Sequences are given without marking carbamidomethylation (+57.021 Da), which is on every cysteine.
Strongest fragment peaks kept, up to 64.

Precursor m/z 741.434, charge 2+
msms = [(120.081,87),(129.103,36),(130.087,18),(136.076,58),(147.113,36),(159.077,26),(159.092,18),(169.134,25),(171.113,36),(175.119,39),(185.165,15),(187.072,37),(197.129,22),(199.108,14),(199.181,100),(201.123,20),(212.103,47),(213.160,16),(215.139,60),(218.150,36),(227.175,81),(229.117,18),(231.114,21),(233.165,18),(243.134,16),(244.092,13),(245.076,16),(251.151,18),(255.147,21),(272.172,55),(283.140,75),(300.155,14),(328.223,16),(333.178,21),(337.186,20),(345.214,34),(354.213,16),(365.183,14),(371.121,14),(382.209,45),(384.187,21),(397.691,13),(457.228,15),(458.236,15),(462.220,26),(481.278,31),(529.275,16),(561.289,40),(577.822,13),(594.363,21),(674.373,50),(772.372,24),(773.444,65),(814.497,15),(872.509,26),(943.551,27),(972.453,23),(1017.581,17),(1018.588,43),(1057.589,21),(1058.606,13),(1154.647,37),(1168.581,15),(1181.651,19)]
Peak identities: y1 (147.113), y2 (218.150), y3 (333.178), y4 (462.220), y5 (561.289), y6 (674.373), y7 (773.444), y8 (872.509), y9 (943.551), y10 (1057.589), y11 (1154.647), y11++ (577.822), b2 (227.175), b3 (328.223), y1-H2O (129.103), y1-NH3 (130.087), y2-NH3 (201.123), a2 (199.181), internal PNA (283.140), internal PNAV (382.209), internal TPNA (384.187), internal IVED (457.228), internal PNAVV (481.278), internal PNAVVI (594.363)
Rank 1: LLTPNAVVIVEDAK, probability 0.99
Modifications: none; Matched intensity: 46%; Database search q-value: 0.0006; Measured neutral mass: 1480.853 Da; Peptide ends: one end was not made by the enzyme

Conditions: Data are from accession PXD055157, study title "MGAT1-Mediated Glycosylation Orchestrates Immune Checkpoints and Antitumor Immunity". The sample material stems from Homo sapiens. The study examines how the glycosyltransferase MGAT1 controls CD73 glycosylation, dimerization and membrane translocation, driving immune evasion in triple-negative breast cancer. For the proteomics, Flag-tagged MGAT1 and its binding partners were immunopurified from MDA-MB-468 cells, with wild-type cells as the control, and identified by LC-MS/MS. The sample: strain: MDA-MB-468; material: cell lysate; extract: anti-Flag immunopurification, on-bead digest. Digested with trypsin. The peptide ions were fragmented by HCD; the mass spectrometer was Q Exactive Plus.